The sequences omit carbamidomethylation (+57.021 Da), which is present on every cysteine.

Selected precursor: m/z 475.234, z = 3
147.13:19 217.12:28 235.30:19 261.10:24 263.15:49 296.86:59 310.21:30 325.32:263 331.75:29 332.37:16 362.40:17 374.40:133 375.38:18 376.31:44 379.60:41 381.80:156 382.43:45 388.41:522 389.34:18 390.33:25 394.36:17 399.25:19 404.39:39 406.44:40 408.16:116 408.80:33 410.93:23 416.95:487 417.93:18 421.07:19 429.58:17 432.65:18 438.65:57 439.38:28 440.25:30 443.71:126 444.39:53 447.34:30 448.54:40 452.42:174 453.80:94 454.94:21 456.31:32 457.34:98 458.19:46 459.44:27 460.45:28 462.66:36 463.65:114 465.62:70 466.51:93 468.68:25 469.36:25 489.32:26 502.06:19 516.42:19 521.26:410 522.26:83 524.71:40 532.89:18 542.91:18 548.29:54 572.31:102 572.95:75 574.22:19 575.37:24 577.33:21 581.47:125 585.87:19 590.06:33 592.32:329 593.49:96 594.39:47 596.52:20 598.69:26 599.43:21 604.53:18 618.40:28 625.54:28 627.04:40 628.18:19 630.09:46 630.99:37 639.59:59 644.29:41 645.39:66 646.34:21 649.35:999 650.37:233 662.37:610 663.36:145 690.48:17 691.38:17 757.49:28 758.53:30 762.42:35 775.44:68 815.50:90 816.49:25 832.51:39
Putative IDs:
* FDLTANLGADCVK	near certain
Modified residues: only the fixed ones
Calculated mass: 1422.6813 Da
Intensity explained: 63%
Bonds covered: 7 of 12
Precursor neutral mass: 1422.680 Da
Order taken from the database: F1-D2, T4-A5, D10-K13
Explained peaks: 263.15 (b2); 325.32 (y6(2+)); 376.31 (b3); 381.80 (y7(2+)); 388.41 (b7(2+)); 416.95 (b8(2+)); 452.42 (b9(2+)); 521.26 (y4); 522.26 (y4 iso1); 548.29 (b5); 572.31 (y11-H2O(2+)); 581.47 (y11(2+)); 592.32 (y5); 593.49 (y5 iso1); 649.35 (y6); 650.37 (y6 iso1); 662.37 (b6); 663.36 (b6 iso1); 762.42 (y7); 775.44 (b7); 832.51 (b8)

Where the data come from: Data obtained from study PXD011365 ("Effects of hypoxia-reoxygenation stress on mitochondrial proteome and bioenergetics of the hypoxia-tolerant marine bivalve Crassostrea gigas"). The sample was prepared from Magallana gigas. Sample details: material: gill mitochondria; extract: phosphoprotein-enriched mitochondrial proteins. Digested with trypsin. Fragmentation: CID. The fragment scans are low resolution (about ±0.5 m/z).